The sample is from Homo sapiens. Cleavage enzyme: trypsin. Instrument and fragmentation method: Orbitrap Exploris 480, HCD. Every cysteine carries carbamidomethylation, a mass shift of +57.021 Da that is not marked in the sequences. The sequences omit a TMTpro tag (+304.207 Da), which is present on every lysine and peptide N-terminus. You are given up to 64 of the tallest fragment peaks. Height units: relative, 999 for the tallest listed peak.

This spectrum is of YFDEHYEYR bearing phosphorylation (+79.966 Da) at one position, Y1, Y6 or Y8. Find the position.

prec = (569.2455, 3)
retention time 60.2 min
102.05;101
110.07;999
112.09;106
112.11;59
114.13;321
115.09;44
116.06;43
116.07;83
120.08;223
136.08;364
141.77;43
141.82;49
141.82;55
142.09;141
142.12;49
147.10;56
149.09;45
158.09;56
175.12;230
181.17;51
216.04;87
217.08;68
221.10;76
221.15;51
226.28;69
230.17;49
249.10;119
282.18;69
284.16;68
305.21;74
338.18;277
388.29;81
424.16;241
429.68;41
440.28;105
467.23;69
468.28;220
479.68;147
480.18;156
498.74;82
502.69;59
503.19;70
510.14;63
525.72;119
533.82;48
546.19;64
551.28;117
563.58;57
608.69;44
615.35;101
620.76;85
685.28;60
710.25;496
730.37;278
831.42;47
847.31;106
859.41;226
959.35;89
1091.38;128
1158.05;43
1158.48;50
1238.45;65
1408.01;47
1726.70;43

The site is Y6: YFDEHY(+79.97)EYR. On the basis of y2 at 338.18 and y3 at 467.23, the site that fits is Y6, not Y8. ion(s): y5^2 at 424.16, y4 at 710.25 and b3 at 730.37 | fits: Y6 | does not fit: Y1.

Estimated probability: 99%
Fragment ions: immonium E (102.05), immonium H (110.07), immonium R-NH3 (112.09), immonium F (120.08), immonium Y (136.08), y1-NH3 (158.09), y1 (175.12), immonium Y(ph) (216.04), tag ion (305.21), y2 (338.18), y5^2 (424.16), a1 (440.28), y3 (467.23), b1 (468.28), y6-H2O^2 (479.68), y6-H2O^2 M+1 (480.18), b5^2 (498.74), internal-EHY(+79.97) (510.14), y7^2 (546.19), b2 (615.35), y4 (710.25), b3 (730.37), a4 (831.42), y5 (847.31), b4 (859.41), y7 (1091.38), y8 (1238.45)